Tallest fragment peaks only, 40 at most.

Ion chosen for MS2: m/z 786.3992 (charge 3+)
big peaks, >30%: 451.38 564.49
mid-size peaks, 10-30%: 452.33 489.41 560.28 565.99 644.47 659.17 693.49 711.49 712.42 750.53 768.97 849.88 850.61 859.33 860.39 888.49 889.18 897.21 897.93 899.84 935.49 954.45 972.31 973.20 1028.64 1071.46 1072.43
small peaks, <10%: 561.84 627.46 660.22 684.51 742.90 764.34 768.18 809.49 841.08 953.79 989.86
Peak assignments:
* 451.38 = y1 +K[+304.2071]
* 564.49 = y2 +I
* 711.49 = y3 +F
* 1028.64 = y6 +SET
* 849.88 = y12^2+
* 899.84 = y13^2+ +V
* 935.49 = y14^2+ +A
* 560.28 = b5
* 659.17 = b6 +V
* 859.33 = b8 +EA
* 972.31 = b9 +I
* 1071.46 = b10 +V
* 953.79 = b17^2+
* 841.08 = y12-H2O^2+
* 764.34 = b14-H2O^2+
* 888.49 = b16-H2O^2+
* 693.49 = y9^2+ or y3-H2O
* 452.33 = y1 isotope
* 660.22 = b6 isotope
* 973.20 = b9 isotope
* 1072.43 = b10 isotope
Rank 1: [+42.0106]-MEGEAVEAIVEESETFIK[+304.2071]
Match confidence: 0.99
Not ruled out: -
Elemental formula: C97[13C]7H166N20[15N]2O37S; Explained intensity: 65%; Cleavages seen: 10 of 17; Source protein: Transcriptional repressor CTCF (Ctcf, Q61164); Residues: 1-18; Protein's organism: Mus musculus

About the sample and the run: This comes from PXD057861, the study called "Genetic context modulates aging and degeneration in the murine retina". Taxon: Mus musculus. Recorded for this sample: material: retina; mixed conditions: nine mouse strains at 4, 12 and 18 months, both sexes, plus pooled carrier channel. Protein cleavage by trypsin. MS/MS on Orbitrap Eclipse, fragmentation by CID. Fragment m/z values are accurate only to about 0.5.